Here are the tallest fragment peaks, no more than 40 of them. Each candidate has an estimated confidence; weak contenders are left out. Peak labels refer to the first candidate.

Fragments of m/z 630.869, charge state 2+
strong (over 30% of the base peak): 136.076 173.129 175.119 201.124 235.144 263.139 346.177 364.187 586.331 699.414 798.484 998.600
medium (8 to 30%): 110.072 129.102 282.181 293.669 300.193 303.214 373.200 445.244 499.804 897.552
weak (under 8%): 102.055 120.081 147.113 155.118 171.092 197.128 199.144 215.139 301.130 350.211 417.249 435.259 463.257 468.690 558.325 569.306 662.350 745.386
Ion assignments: 175.119 = y1; 303.214 = y2; 586.331 = y5; 293.669 = y5(2+); 699.414 = y6; 350.211 = y6(2+); 798.484 = y7; 897.552 = y8; 998.600 = y9; 499.804 = y9(2+); 263.139 = b2; 364.187 = b3; 463.257 = b4; 569.306 = y5-NH3; 346.177 = b3-H2O; 445.244 = b4-H2O; 235.144 = a2; 435.259 = a4; 173.129 = VT-CO internal; 199.144 = VV internal; 201.124 = VT internal; 282.181 = VTV-H2O internal; 300.193 = VTV internal; 102.055 = imm E; 136.076 = imm Y
Putative IDs:
* YVTVVLPGEKR (99%)
Mods: none
Intensity explained: 88%
Protein: Uncharacterized protein isoform X1 (LOC106581121, A0A1S3NSH8)
Species: Salmo salar
Precursor neutral mass: 1259.723 Da
Order taken from the database: Y1-V2, P7-E9

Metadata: Sample species: Salmo salar. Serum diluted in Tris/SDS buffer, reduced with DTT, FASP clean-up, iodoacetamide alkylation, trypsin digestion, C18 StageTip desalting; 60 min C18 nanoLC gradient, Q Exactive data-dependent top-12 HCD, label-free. Experimental condition: material: blood serum. Proteins were subjected to digestion with trypsin. MS/MS on Q Exactive, fragmentation by HCD.